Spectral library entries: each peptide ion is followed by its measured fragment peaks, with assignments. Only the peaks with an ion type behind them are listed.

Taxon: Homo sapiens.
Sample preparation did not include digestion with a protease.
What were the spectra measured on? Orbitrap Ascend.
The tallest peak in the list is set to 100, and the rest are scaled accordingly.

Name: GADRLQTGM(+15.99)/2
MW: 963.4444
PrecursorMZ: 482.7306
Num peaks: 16
159.077 27 y2-CH4SO
166.053 69 y1
223.075 50 y2
260.125 6 y3-CH4SO
324.123 25 y3
400.196 15 b4
513.278 21 b5
613.345 18 a6
641.338 100 b6
714.392 21 a7
724.380 16 b7-H2O
742.383 63 b7
771.414 24 a8
782.387 10 b8-NH3
799.407 82 b8
836.396 21 y7
Probability: 99%

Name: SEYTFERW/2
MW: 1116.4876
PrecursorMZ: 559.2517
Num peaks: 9
120.081 55 Imm-F
136.076 31 Imm-Y
189.087 12 a2
199.072 16 b2-H2O
205.097 8 y1
217.082 100 b2
637.311 13 y4
738.358 25 y5
901.422 31 y6
Probability: 98%

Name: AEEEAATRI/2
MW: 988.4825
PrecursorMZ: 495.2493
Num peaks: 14
173.092 45 a2
201.087 28 b2
288.203 5 y2
312.119 7 b3-H2O
330.130 9 b3
389.251 17 y3
441.162 4 b4-H2O
460.289 34 y4
531.325 52 y5
642.356 3 y6-H2O
660.368 47 y6
771.400 12 y7-H2O
789.411 100 y7
900.440 5 y8-H2O
Probability: 99%

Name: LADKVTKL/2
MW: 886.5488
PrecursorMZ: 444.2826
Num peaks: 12
132.102 23 y1
157.134 16 a2
185.129 12 b2
260.197 8 y2
352.221 7 y6 2+
361.245 7 y3
527.320 12 b5
588.407 9 y5
628.367 8 b6
703.433 34 y6
774.473 100 y7
887.559 69 precursor
Probability: 99%

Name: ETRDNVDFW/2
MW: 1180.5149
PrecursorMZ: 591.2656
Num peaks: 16
120.081 39 Imm-F
159.092 15 Imm-W
205.097 30 y1
213.087 4 b2-H2O
231.098 4 b2
352.166 14 y2
406.679 4 b7-H2O 2+
598.257 8 b5-H2O
616.268 5 b5
687.344 14 a6
697.328 4 b6-H2O
715.339 6 b6
812.353 12 b7-H2O
830.364 100 b7
959.424 11 b8-H2O
977.433 73 b8
Probability: 99%